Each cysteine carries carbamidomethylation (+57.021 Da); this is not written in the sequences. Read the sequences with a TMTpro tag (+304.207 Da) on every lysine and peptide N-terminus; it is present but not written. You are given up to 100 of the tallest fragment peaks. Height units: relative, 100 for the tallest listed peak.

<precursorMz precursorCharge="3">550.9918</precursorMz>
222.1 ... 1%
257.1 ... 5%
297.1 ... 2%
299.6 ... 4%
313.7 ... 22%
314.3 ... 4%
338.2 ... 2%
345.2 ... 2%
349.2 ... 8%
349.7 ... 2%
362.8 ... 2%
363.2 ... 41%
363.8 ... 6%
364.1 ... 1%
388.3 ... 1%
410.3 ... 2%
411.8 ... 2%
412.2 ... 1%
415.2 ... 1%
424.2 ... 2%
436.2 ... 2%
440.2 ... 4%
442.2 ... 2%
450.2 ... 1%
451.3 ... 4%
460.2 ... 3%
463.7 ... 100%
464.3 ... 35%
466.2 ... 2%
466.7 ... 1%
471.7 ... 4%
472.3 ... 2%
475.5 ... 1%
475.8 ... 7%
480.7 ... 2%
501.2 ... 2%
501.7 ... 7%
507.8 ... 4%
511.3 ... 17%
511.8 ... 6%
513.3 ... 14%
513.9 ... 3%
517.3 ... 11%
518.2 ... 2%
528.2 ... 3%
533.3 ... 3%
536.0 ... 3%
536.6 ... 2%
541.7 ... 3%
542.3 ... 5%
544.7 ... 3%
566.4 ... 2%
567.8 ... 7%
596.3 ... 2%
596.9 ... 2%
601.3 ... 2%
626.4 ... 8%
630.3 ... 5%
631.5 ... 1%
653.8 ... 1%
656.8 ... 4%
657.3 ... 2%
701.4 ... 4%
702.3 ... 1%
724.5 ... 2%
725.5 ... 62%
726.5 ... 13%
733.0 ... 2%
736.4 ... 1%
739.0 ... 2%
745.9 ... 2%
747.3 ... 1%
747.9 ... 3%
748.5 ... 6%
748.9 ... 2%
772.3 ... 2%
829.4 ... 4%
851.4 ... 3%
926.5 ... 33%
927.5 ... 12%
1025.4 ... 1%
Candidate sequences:
* HALVPGAAIGDAVR (very strong, 99%)
Mods: only the fixed ones
Chemical formula: C67[13C]7H124N20[15N]2O20
Calculated mass: 1649.9538 Da
Precursor mass error: -0.1 ppm
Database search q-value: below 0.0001
Precursor neutral mass: 1649.954 Da
Order not shown by the fragments: H1-L3, D11-R14
Fragment matches: y10^2+ = 463.7, b4 = 725.5, b4^2+ = 363.2, y10 = 926.5, b3^2+ = 313.7, b8^2+ = 511.3, b2 or y11^2+ = 513.3, b4 isotope = 726.5, y10 isotope = 927.5, y5 = 517.3, b3 = 626.4, b7^2+ = 475.8, b9^2+ = 567.8, y6 = 630.3, y7 = 701.4, b6^2+ = 440.2, y9 = 829.4, y4 = 460.2, y5 isotope = 518.2, y7 isotope = 702.3

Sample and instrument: The sample was prepared from Streptomyces formicae. Recorded for this sample: material: whole-cell biomass; medium: SFM agar; time: 5 days growth. Proteins were proteolysed with trypsin. How were the spectra acquired? On Orbitrap Eclipse, using CID. Expect fragment mass errors of up to 0.5 m/z.